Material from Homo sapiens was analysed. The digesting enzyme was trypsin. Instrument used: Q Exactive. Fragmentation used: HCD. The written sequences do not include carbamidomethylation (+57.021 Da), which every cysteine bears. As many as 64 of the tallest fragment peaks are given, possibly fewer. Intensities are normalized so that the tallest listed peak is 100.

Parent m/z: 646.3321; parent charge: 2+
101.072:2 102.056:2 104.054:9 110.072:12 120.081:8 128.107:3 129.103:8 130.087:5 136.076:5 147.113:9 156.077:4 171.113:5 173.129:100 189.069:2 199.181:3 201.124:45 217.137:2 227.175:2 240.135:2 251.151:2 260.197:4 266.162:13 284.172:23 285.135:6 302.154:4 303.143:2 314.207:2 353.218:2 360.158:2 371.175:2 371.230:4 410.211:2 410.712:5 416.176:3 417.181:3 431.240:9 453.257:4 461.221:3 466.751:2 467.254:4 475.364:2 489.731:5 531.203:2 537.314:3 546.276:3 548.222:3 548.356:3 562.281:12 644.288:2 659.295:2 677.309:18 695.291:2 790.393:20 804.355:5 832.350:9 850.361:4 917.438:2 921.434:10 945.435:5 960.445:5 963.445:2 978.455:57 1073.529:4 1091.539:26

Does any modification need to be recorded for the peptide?
No, nothing to report.

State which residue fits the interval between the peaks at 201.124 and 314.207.
The separation is 113.083, consistent with leucine or isoleucine (L/I) at residue mass 113.084.

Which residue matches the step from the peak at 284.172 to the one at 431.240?
The residue mass of phenylalanine (F) is 147.068, which matches the gap of 147.068.

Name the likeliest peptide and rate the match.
{"SIIGMIDMFHK": "99%"}

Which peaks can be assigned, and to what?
[(104.054, "M immonium"), (110.072, "H immonium"), (120.081, "F immonium"), (129.103, "y1-H2O"), (130.087, "y1-NH3"), (147.113, "y1"), (171.113, "IG internal"), (173.129, "a2"), (189.069, "GM internal"), (199.181, "II-CO internal"), (201.124, "b2"), (227.175, "II internal"), (266.162, "y2-H2O"), (284.172, "y2"), (285.135, "FH internal"), (302.154, "IGM internal"), (314.207, "b3"), (353.218, "b4-H2O"), (360.158, "MID internal"), (371.230, "b4"), (416.176, "MFH internal"), (417.181, "GMID internal"), (431.240, "y3"), (461.221, "y7++"), (489.731, "y8++"), (531.203, "DMFH internal"), (546.276, "y9++"), (562.281, "y4"), (659.295, "y5-H2O"), (677.309, "y5"), (790.393, "y6"), (921.434, "y7"), (960.445, "y8-H2O"), (978.455, "y8"), (1073.529, "y9-H2O"), (1091.539, "y9")]